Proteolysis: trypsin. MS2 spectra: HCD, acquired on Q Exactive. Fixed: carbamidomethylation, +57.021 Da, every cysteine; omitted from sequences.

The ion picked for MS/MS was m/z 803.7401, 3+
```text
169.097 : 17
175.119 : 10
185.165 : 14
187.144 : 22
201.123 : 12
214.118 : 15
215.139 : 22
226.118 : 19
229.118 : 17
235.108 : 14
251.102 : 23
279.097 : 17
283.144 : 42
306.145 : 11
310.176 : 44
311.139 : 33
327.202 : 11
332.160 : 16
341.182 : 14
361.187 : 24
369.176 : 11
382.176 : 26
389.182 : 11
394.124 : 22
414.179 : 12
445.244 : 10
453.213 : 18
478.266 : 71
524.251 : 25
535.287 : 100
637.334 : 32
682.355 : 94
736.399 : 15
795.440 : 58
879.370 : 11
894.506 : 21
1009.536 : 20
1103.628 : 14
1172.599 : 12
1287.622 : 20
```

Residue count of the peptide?
Residue count: 22.

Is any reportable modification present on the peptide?
No modification to report.

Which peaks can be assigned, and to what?
int. PA 169.097
int. VE-28 201.123
int. AAA 214.118
int. GPA 226.118
int. VE 229.118
int. YA 235.108
int. DY-28 251.102
int. DY 279.097
a(2) 283.144
int. YAA 306.145
y(2) 310.176
b(2) 311.139
int. AAAL 327.202
int. PAY 332.160
b(3) 382.176
int. GPAY 389.182
int. DYD 394.124
b(4) 453.213
y(4) 478.266
b(5) 524.251
y(5) 535.287
b(6) 637.334
y(6) 682.355
b(7) 736.399
y(7) 795.440
y(8) 894.506
y(9) 1009.536
y(10) 1172.599
y(11) 1287.622

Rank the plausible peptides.
FYAAALVESGIDYDVLFGPAYK
Chance of being right: 99%
Other candidates: none

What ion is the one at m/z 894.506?
Ion y(8) is the peak at m/z 894.506: the last 8 residues (VLFGPAYK), charge 1+.

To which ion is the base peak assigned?
For m/z 535.287, the assignment is y(5): the last 5 residues (GPAYK), charge 1+.